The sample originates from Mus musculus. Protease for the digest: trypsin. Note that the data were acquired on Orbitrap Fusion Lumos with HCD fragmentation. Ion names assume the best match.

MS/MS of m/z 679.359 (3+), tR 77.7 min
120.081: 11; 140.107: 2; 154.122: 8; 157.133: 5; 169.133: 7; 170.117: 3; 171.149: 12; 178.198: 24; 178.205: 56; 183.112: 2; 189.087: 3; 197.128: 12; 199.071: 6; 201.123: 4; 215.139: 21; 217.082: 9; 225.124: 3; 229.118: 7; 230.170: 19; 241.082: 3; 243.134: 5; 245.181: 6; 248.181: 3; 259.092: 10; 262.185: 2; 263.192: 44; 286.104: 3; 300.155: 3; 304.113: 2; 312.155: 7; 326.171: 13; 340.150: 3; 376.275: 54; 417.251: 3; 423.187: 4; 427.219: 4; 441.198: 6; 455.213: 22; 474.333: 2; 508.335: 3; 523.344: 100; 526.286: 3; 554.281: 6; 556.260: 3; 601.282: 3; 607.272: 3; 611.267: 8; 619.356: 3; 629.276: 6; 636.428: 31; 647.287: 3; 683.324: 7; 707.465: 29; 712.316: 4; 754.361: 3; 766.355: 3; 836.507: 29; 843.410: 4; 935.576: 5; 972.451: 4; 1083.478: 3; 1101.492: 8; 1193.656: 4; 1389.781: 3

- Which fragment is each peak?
  376.275: y1 +K[+229.1629]
523.344: y2 +F
636.428: y3 +L
707.465: y4 +A
836.507: y5 +E
935.576: y6 +V
1193.656: y8 +EE
1389.781: y10 +PV
243.134: b2 +EI
647.287: b6
843.410: b8 +PV
972.451: b9 +E
1101.492: b10 +E
225.124: b2-H2O
312.155: b3-H2O
441.198: b4-H2O
629.276: b6-H2O
1083.478: b10-H2O
215.139: a2
169.133: internal PV-CO
183.112: internal IS-H2O
189.087: internal ST
197.128: internal PV
199.071: internal SE-H2O
201.123: internal IS
217.082: internal SE
229.118: internal VE
241.082: internal EE-H2O
259.092: internal EE
286.104: internal SES-H2O
300.155: internal VEA
304.113: internal SES
326.171: internal PVE
427.219: internal TPVE
455.213: internal PVEE
554.281: internal PVEEV
683.324: internal PVEEVE
120.081: imm(F)
230.170: whole tag

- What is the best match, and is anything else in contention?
  EISESTPVEEVEALFK[+229.1629] - 0.99

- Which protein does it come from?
  La-related protein 4B (Larp4b, Q6A0A2), residues 244 to 259.